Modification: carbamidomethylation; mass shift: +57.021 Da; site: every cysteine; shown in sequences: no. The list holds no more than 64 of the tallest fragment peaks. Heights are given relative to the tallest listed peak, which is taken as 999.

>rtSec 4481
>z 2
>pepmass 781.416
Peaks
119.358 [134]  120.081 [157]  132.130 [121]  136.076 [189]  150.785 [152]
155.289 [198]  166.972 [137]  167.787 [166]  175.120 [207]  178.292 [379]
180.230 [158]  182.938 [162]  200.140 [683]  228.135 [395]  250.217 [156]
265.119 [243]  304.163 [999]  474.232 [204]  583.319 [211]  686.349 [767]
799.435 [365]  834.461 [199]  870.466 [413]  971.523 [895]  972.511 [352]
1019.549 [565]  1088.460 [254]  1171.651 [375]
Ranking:
1. NIYTVTALPIGN[+0.9840]ER [99%]
Chemical formula: C69H112N18O23 | Calculated monoisotopic mass: 1560.8148 Da | Bond coverage: 8 of 13 | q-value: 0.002 | Protein: Protein argonaute-1 (AGO1, Q9UL18) | Location: 97-110 | Protein's organism: Homo sapiens
Fragment annotation: 136.076 Imm-Y, 175.120 y1, 200.140 a2, 228.135 b2, 265.119 YT internal, 304.163 y2, 474.232 b4-H2O, 686.349 y6, 799.435 y7, 870.466 y8, 971.523 y9, 1171.651 y11

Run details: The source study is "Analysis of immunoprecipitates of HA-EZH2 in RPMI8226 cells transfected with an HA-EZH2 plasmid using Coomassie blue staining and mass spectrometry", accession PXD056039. Sample from Homo sapiens. Recorded for this sample: strain: RPMI8226; material: myeloma cell line immunoprecipitate; genotype: transfected with HA-EZH2 plasmid; treatment: anti-HA immunoprecipitation (bait HA-EZH2); extract: anti-HA immunoprecipitate, SDS-PAGE gel band, trypsin digest. Proteins were digested with trypsin. Acquisition: HCD on LTQ Orbitrap.